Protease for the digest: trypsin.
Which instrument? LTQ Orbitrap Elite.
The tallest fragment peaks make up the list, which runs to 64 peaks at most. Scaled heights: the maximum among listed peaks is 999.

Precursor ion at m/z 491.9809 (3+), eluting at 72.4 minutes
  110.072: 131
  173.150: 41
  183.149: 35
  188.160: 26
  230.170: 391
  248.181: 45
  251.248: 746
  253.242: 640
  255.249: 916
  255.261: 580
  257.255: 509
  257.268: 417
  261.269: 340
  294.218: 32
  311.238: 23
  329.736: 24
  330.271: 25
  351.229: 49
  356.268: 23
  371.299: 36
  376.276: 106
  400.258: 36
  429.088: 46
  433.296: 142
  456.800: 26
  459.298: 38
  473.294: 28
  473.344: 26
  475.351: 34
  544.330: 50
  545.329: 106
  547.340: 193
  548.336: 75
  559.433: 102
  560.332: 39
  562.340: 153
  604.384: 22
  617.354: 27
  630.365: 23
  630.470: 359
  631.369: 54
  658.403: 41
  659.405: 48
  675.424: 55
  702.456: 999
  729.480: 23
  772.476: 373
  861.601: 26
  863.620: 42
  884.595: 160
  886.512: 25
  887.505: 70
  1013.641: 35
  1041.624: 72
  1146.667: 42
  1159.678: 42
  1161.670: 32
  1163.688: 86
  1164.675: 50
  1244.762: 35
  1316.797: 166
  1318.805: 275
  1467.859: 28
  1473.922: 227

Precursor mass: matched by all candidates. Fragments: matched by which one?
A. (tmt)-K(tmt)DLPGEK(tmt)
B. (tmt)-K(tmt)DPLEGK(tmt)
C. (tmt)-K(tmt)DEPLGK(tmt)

Select B ((tmt)-K(tmt)DPLEGK(tmt)).

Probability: 99%
Annotation:
230.170: tag ion
294.218: b1++
376.276: y1+
400.258: b3++
433.296: y2+
456.800: b4++
544.330: y3-H2O+
559.433: a1+
562.340: y3+
658.403: y4-NH3+
675.424: y4+
702.456: b2+
772.476: y5+
887.505: y6+
1473.922: prec+